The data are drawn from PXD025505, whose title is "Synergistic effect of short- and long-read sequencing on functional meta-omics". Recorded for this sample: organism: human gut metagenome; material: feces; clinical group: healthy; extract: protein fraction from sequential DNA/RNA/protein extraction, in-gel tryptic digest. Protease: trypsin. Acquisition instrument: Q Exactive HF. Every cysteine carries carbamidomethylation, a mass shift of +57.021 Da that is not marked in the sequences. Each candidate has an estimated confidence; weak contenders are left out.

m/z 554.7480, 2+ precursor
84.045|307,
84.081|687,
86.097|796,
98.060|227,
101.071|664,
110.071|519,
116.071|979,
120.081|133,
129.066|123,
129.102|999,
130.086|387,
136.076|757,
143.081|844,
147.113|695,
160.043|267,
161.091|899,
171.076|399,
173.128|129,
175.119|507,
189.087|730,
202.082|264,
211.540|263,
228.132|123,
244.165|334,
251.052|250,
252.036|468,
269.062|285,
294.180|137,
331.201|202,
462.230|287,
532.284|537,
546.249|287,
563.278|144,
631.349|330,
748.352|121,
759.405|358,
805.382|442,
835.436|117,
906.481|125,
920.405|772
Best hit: STDGGQTWEK
Match confidence: 99%
Modified residues: none; Error: -1.6 ppm; Share of listed intensity explained: 46%
Matched peaks: 129.10 -> y1-H2O, 161.09 -> a2, 920.41 -> y8, 189.09 -> b2, 147.11 -> y1, 84.08 -> immonium K-NH3, 101.07 -> immonium Q, 805.38 -> y7, 171.08 -> b2-H2O, 130.09 -> y1-NH3, 84.05 -> immonium E-H2O, 546.25 -> y4-NH3, 462.23 -> y3, 563.28 -> y4, 748.35 -> y6